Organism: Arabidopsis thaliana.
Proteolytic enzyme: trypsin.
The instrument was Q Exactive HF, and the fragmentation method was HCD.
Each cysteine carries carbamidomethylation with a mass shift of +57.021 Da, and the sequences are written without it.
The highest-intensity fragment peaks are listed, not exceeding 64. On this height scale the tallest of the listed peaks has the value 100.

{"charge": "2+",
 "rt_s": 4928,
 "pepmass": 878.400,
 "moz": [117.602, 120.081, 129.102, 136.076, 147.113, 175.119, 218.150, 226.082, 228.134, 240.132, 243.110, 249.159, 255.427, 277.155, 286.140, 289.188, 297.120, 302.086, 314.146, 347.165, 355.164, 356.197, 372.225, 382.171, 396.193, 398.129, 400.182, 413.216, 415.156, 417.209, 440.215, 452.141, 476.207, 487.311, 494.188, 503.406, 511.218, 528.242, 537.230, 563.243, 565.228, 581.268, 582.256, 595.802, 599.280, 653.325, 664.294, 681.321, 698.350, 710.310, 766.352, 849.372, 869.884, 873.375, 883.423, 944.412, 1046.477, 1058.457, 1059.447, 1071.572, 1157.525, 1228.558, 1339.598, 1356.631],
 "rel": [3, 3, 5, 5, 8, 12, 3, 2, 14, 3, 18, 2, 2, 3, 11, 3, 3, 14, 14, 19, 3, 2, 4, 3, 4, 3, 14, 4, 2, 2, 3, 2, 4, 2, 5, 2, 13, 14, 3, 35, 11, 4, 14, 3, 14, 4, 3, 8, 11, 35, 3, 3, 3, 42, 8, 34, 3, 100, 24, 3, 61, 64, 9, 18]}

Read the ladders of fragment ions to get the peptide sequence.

Precursor neutral mass is 1754.785 Da (m/z 878.400, charge state 2+).

y series | from C-terminus | start H2O + H+ (19.018):
y1 175.119: +156.101 = R
y3 347.165: +172.046 = a gap consistent with D + G
y4 476.207: +129.042 = E
y5 563.243: +87.036 = S
y6 710.310: +147.067 = F
y7 873.375: +163.065 = Y
y8 944.412: +71.037 = A
y9 1058.457: +114.045 = N
y10 1157.525: +99.068 = V
y11 1228.558: +71.033 = A
y12 1356.631: +128.073 = Q
Going from the last y ion to the whole peptide (MH+): 399.16 = a gap (residues unknown)

b series, N-terminal end first, starting from the mass of a proton (1.007):
b? 286.140: +285.133 = a gap consistent with E + R, or V + W
b? 400.182: +114.042 = N
b? 528.242: +128.060 = Q
b? 599.280: +71.038 = A
b? 698.350: +99.070 = V
b? 883.423: +185.073 = a gap consistent with A + N, or G + Q

Result: [gap 285.133]NQAVNAYFSE[gap 172.046]R, incomplete where a mass is shown.

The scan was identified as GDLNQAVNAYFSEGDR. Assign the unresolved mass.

Gap 285.133 -> GDL (285.132)
Gap 172.046 -> GD (172.048)
Peptide mass: 1754.786 Da (calculated).

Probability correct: 0.99
Explained peaks:
ion	m/z
y1	175.119
y3	347.165
y4	476.207
y5	563.243
y6	710.310
y7	873.375
y8	944.412
y9	1058.457
y10	1157.525
y11	1228.558
y12	1356.631
b3	286.140
b4	400.182
b5	528.242
b6	599.280
b7	698.350
b9	883.423
y12-NH3	1339.598
b4-H2O	382.171
b5-NH3	511.218
b6-H2O	581.268
b6-NH3	582.256
b7-NH3	681.321
p-NH3 2+	869.884
int. LN	228.134
int. NQ	243.110
int. NQA	314.146
int. NQAV	413.216
imm. F	120.081
imm. Y	136.076